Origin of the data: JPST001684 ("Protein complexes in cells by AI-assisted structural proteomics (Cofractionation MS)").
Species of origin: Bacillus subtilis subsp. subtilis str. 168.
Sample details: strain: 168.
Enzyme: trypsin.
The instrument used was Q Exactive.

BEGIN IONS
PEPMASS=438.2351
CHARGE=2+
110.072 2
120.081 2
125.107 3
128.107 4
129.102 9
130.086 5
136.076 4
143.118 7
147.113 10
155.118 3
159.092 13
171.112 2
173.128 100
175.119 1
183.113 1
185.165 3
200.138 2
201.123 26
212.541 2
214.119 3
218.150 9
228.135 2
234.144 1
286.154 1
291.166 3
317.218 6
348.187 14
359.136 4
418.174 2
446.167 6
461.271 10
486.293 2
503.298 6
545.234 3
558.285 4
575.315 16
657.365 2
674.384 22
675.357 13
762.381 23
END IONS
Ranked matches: {"LSGDWVAK": 0.99}
Modified residues: none | Formula: C40H62N10O12 | Precursor mass error: +0.9 ppm | Explained intensity: 65% | Cleavages seen: 6 of 7 | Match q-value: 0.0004 | Species: Bacillus subtilis | Observed mass: 874.456 Da
Peaks accounted for:
* 129.10 = y1-H2O
* 130.09 = y1-NH3
* 143.12 = int(VA-CO)
* 147.11 = y1
* 159.09 = imm W
* 171.11 = int(VA)
* 173.13 = a2
* 183.11 = b2-H2O
* 200.14 = y2-H2O
* 201.12 = b2
* 218.15 = y2
* 286.15 = int(WV)
* 317.22 = y3
* 359.14 = int(GDW)
* 446.17 = int(SGDW)
* 503.30 = y4
* 762.38 = y7